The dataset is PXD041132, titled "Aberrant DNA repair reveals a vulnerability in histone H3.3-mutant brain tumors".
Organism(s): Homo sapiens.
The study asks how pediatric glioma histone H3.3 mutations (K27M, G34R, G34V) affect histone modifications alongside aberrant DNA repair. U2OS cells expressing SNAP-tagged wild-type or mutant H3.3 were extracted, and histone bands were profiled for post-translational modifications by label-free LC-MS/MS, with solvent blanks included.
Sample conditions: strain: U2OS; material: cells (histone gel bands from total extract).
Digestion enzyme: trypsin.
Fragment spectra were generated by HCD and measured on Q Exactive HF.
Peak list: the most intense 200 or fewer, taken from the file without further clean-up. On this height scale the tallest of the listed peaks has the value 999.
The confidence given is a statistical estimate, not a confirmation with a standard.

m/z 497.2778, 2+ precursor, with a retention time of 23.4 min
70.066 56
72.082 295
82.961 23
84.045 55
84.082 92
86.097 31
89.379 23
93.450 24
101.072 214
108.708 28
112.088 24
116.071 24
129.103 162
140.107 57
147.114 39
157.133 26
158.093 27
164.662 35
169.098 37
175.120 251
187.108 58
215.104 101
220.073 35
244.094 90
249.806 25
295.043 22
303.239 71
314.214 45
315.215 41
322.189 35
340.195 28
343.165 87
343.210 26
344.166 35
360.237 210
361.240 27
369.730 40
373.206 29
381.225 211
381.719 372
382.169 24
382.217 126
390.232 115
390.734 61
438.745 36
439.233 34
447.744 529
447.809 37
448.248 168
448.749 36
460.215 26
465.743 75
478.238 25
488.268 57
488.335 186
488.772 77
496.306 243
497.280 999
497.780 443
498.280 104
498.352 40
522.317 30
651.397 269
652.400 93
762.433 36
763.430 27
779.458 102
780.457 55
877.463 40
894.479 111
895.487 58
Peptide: VDQYKGKR
Estimated probability: 0.99
Theoretical neutral mass: 992.5403 Da
Explained intensity: 77%
Species: Homo sapiens
Order not fixed by the main ion series: G6-K7
What each peak is:
* 72.082 = imm V
* 84.045 = imm Q-NH3
* 84.082 = imm K-NH3
* 101.072 = imm Q
* 112.088 = imm R-NH3
* 158.093 = y1-NH3
* 175.120 = y1
* 187.108 = a2
* 215.104 = b2
* 244.094 = internal DQ
* 343.165 = b3
* 343.210 = y3-NH3
* 344.166 = b3 isotope
* 360.237 = y3
* 361.240 = y3 isotope
* 381.719 = y6-NH3²⁺
* 382.217 = y6-NH3²⁺ isotope
* 390.232 = y6²⁺
* 390.734 = y6²⁺ isotope
* 438.745 = y7-H2O²⁺
* 439.233 = y7-NH3²⁺
* 447.744 = y7²⁺
* 448.248 = y7²⁺ isotope
* 448.749 = y7²⁺ 2nd isotope
* 488.335 = y4
* 488.772 = precursor-NH3²⁺
* 497.280 = precursor²⁺
* 497.780 = precursor²⁺ isotope
* 498.280 = precursor²⁺ 2nd isotope
* 651.397 = y5
* 652.400 = y5 isotope
* 762.433 = y6-NH3
* 763.430 = y6-NH3 isotope
* 779.458 = y6
* 780.457 = y6 isotope
* 877.463 = y7-NH3
* 894.479 = y7
* 895.487 = y7 isotope